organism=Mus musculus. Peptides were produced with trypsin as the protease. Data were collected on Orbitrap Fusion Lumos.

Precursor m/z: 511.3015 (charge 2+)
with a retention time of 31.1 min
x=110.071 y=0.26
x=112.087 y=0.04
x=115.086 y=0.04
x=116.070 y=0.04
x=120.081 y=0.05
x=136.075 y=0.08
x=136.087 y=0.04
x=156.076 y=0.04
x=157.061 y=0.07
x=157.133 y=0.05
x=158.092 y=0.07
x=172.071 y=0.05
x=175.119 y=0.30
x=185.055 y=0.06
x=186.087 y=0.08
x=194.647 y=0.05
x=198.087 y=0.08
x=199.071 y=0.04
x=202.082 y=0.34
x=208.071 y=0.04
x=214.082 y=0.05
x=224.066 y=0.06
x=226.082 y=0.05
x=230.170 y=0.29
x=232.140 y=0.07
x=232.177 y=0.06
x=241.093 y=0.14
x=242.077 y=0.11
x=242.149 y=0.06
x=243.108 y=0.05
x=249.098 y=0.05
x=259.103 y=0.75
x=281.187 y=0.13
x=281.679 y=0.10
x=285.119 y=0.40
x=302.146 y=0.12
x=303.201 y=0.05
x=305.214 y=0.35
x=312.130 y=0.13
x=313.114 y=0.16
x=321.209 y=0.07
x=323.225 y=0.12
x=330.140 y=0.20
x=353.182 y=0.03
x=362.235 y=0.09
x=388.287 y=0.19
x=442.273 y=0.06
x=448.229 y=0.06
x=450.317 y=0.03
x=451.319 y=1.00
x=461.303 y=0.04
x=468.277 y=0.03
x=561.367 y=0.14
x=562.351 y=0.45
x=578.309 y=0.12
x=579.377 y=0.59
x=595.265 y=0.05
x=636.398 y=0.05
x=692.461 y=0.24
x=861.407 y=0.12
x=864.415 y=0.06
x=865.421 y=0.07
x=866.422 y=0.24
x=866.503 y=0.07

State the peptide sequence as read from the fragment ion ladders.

Precursor at m/z 511.3015 and 2+, hence neutral mass 1020.588 Da.

From the C-terminus, the y series, with water plus one proton (19.018) as its origin:
y1 451.319: +432.301 = K(+304.21)
y2 579.377: +128.058 = Q
y3 692.461: +113.084 = L/I
Whole peptide (MH+) minus the last y ion: 329.13 = an unresolved gap

Starting from a proton (1.007), the b series reads from the N-terminus:
b2 202.082: +201.075 = a gap that may be N + S (this step gives no order)
b3 259.103: +57.021 = G
b4 330.140: +71.037 = A
End of the b ladder to MH+ - H2O: 673.45 = an unresolved gap

These singly charged ions give only part of the sequence: (201.075 Da)GALQK[+304.2071]. L stands for leucine or isoleucine, which have the same mass.

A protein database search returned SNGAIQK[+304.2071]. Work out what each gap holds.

Gap 201.075 -> SN (201.075)
Whole peptide: calculated 1020.589 Da, measured 1020.588.

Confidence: 98%
Annotation: internal NG (172.071), b2-17 (185.055), b2 (202.082), b3-18 (241.093), b3-17 (242.077), internal IQ (242.149), internal NGA (243.108), b3 (259.103), a4 (302.146), tag ion (305.214), b4-18 (312.130), b4-17 (313.114), b4 (330.140), y1 (451.319), y2-18 (561.367), y2-17 (562.351), y2 (579.377), y3 (692.461)